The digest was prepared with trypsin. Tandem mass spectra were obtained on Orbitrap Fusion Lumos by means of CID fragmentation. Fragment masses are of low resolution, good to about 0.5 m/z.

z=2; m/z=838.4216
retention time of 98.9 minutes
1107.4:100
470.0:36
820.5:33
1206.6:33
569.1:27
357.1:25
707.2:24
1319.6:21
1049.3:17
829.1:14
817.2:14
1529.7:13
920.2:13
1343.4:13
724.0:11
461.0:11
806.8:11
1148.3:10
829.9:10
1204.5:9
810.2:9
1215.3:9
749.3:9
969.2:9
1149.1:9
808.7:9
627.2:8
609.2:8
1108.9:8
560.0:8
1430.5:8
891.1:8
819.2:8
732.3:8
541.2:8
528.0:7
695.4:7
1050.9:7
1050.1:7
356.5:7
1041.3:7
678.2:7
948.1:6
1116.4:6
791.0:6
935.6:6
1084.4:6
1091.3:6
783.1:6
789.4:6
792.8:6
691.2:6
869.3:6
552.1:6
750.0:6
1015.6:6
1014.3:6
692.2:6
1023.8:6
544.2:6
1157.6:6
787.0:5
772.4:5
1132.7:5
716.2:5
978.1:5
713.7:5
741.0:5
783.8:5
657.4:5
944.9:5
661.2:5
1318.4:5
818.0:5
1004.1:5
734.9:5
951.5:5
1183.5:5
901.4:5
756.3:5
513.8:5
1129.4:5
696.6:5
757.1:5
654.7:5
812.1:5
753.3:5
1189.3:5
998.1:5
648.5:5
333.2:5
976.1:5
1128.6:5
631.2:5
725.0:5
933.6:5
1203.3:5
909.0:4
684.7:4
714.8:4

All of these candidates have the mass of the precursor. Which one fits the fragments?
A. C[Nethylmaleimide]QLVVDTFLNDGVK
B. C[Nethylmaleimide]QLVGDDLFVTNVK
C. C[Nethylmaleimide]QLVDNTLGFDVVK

B, which is C[Nethylmaleimide]QLVGDDLFVTNVK.

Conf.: secure
Peaks accounted for: 1107.4 = y(10); 470.0 = b(3); 820.5 = y(7); 1206.6 = y(11); 569.1 = b(4); 357.1 = b(2); 707.2 = y(6); 1319.6 = y(12); 829.1 = p-H2O++; 1529.7 = b(13); 724.0 = b(6)-NH3; 461.0 = y(4); 1215.3 = b(10); 969.2 = b(8); 609.2 = b(5)-NH3; 541.2 = a(4); 1116.4 = b(9); 552.1 = b(4)-NH3; 725.0 = b(6)-NH3 13C